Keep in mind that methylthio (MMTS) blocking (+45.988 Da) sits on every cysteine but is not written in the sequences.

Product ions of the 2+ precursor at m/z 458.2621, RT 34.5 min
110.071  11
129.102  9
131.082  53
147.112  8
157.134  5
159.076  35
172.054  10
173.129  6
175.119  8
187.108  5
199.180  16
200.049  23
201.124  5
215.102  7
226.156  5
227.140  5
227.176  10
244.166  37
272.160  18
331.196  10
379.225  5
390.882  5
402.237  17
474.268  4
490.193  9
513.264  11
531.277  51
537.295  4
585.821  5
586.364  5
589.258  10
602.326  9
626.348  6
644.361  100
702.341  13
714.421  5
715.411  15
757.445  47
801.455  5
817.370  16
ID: SAILEASPK (prob. 99%)
Modified residues: none; Chemical formula: C40H70N10O14; Mass error: +2.6 ppm; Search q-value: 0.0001; Measured neutral mass: 914.510 Da
Ions assigned: y1 = 147.112, y2 = 244.166, y3 = 331.196, y4 = 402.237, y5 = 531.277, y6 = 644.361, y7 = 757.445, y7(2+) = 379.225, b2 = 159.076, b3 = 272.160, y1-H2O = 129.102, y2-H2O = 226.156, y2-NH3 = 227.140, y5-H2O = 513.264, y6-H2O = 626.348, a2 = 131.082, int(IL-CO) = 199.180, int(IL) = 227.176
Probable co-eluting peptide: VDLVCHGK [z=2] - b2 = 215.102, y4 = 490.193, y5 = 589.258, y6 = 702.341, y7 = 817.370

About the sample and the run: organism=Rattus norvegicus. Digestion of the proteins employed trypsin. The measurements used Orbitrap Exploris 480 as the mass spectrometer and HCD for fragmentation.